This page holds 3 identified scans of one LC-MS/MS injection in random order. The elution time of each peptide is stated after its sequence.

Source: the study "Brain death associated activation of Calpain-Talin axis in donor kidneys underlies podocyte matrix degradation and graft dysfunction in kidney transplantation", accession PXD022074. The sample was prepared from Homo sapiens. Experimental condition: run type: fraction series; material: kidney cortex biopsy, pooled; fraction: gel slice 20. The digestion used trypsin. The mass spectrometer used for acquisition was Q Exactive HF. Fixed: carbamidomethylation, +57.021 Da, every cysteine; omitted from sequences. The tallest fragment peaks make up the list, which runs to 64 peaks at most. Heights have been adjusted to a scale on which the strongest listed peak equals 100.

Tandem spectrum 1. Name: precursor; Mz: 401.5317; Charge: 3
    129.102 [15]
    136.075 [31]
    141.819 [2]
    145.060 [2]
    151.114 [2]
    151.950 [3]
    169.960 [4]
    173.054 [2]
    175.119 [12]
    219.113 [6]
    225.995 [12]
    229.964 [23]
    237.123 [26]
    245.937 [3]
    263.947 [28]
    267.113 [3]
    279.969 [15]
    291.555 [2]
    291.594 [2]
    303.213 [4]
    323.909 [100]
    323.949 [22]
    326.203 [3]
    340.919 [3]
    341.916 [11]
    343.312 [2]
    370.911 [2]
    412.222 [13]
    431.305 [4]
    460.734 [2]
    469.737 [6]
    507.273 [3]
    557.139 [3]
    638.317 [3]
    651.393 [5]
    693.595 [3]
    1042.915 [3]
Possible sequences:
1. TYDGDGYKKR (secure, 99%)
Marked peaks:
* 136.075 = imm. Y
* 237.123 = a2
* 412.222 = y7^2+
* 175.119 = y1
* 469.737 = y8^2+
* 651.393 = y5
* 431.305 = y3
* 303.213 = y2
* 326.203 = y5^2+
* 460.734 = y8-18^2+
RT (min): 19.7

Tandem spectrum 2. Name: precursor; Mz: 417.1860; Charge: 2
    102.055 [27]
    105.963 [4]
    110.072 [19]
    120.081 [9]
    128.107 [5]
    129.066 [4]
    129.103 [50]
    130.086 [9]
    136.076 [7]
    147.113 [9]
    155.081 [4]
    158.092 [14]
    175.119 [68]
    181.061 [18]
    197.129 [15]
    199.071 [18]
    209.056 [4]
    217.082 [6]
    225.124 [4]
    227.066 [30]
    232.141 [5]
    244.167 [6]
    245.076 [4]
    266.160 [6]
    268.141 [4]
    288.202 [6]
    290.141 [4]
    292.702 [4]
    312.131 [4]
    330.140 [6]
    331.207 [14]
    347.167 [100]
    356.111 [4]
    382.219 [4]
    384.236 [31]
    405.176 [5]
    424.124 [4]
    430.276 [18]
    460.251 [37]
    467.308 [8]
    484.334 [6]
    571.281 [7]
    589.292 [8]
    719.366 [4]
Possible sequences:
1. EDELGDR (secure, 99%)
Marked peaks:
* 347.167 = y3
* 175.119 = y1
* 460.251 = y4
* 227.066 = b2-18
* 102.055 = a1
* 158.092 = y1-17
* 589.292 = y5
* 571.281 = y5-18
* 330.140 = y3-17
* 217.082 = a2
* 356.111 = b3-18
* 245.076 = b2
RT (min): 23.7

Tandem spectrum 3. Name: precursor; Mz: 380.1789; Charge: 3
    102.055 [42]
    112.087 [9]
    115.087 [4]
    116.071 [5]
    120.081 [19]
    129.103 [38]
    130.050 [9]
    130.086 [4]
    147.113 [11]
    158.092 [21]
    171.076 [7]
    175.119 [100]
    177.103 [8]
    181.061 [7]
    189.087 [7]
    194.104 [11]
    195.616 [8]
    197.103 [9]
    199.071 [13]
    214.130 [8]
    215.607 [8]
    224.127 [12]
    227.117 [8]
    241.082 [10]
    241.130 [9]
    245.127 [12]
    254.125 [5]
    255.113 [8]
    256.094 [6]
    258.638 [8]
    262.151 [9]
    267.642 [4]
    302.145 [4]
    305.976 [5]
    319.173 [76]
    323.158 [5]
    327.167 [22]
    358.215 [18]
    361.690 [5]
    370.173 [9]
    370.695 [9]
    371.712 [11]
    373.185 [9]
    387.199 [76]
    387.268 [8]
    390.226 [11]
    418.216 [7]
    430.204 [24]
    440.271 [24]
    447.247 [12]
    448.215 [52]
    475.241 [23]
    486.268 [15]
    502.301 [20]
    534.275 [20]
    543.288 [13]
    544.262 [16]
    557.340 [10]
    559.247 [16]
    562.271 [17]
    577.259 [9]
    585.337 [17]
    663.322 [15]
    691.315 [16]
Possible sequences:
1. GRGFGSEEGSR (secure, 99%)
Marked peaks:
* 175.119 = y1
* 319.173 = y3
* 448.215 = y4
* 102.055 = imm. E
* 430.204 = y4-18
* 475.241 = b5
* 158.092 = y1-17
* 534.275 = a6
* 120.081 = imm. F
* 562.271 = b6
* 559.247 = y5-18
* 691.315 = b7
* 544.262 = b6-18
* 663.322 = a7
* 447.247 = a5
* 245.127 = y2-17
* 390.226 = a4
* 112.087 = imm. R-17
* 577.259 = y5
* 262.151 = y2
* 197.103 = b2-17
* 215.607 = y4-18^2+
* 214.130 = b2
* 418.216 = b4
* 254.125 = b3-17
* 302.145 = y3-17
RT (min): 21.7